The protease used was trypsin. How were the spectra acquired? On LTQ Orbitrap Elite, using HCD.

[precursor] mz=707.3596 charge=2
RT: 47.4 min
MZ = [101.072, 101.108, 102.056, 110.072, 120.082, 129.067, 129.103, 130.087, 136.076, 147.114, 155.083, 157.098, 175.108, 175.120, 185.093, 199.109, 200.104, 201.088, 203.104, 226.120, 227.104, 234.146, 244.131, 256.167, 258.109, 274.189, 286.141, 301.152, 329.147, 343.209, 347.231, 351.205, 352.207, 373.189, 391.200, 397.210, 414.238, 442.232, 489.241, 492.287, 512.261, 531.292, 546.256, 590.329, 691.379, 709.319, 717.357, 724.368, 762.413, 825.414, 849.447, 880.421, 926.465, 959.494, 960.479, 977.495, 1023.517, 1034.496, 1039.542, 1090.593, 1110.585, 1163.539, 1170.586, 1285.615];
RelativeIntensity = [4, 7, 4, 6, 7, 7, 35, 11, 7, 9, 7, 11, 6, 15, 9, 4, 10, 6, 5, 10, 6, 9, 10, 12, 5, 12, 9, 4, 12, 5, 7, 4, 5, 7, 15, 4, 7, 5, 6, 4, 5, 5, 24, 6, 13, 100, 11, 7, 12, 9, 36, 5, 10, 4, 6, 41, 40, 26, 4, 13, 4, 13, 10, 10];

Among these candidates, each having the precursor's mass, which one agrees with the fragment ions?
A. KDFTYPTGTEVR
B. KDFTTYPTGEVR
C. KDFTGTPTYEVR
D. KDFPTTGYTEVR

D, KDFPTTGYTEVR. A count of matched b and y ions gives 8 for A, 8 for B, 8 for C and 11 for D.

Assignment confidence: 99%
Peak annotations: 101.11 (a1) | 102.06 (imm. E) | 120.08 (imm. F) | 136.08 (imm. Y) | 175.12 (y1) | 226.12 (b2-H2O) | 227.10 (b2-NH3) | 244.13 (b2) | 274.19 (y2) | 373.19 (b3-H2O) | 391.20 (b3) | 512.26 (y9(2+)) | 724.37 (y6) | 825.41 (y7) | 926.47 (y8) | 1023.52 (y9) | 1170.59 (y10) | 1285.62 (y11)